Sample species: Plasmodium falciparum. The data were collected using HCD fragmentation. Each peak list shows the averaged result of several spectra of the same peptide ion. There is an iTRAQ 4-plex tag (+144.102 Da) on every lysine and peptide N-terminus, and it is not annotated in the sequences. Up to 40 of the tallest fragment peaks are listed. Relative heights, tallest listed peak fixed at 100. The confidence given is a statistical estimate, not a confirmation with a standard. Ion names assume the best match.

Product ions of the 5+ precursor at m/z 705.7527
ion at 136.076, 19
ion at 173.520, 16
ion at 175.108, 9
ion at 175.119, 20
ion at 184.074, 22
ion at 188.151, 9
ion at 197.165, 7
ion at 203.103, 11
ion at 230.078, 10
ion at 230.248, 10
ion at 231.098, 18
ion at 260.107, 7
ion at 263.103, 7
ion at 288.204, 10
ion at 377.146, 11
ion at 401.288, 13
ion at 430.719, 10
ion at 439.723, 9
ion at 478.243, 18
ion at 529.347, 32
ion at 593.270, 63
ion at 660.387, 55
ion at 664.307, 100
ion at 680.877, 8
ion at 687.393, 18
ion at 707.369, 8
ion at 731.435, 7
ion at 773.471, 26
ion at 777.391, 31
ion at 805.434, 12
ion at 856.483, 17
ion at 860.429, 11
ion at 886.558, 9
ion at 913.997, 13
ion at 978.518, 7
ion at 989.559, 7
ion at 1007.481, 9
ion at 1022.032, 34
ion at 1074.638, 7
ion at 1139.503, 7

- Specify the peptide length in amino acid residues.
  It has 28 residues.

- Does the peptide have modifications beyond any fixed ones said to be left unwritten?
  None.

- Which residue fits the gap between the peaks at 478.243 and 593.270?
  The gap comes to 115.027. The residue that fits is aspartate (D), residue mass 115.027.

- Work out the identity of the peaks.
  m/z 136.076: imm Y
m/z 175.119: y1
m/z 188.151: a1
m/z 203.103: int(TE-CO)
m/z 230.078: int(DN)
m/z 231.098: int(TE)
m/z 260.107: int(MQ)
m/z 263.103: int(FD)
m/z 288.204: y2
m/z 377.146: int(FDN)
m/z 401.288: y3
m/z 478.243: b3
m/z 529.347: y4
m/z 593.270: b4
m/z 660.387: y5
m/z 664.307: b5
m/z 731.435: y11^2+
m/z 773.471: y6
m/z 777.391: b6
m/z 856.483: y13^2+
m/z 860.429: b7-H2O
m/z 886.558: y7
m/z 913.997: y14^2+
m/z 978.518: y15^2+
m/z 1007.481: b8
m/z 1022.032: y16^2+
m/z 1074.638: y9

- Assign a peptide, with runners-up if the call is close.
  AFDDAITEFDNVSEDSYKDSTLIMQLLR
Estimated confidence: 99%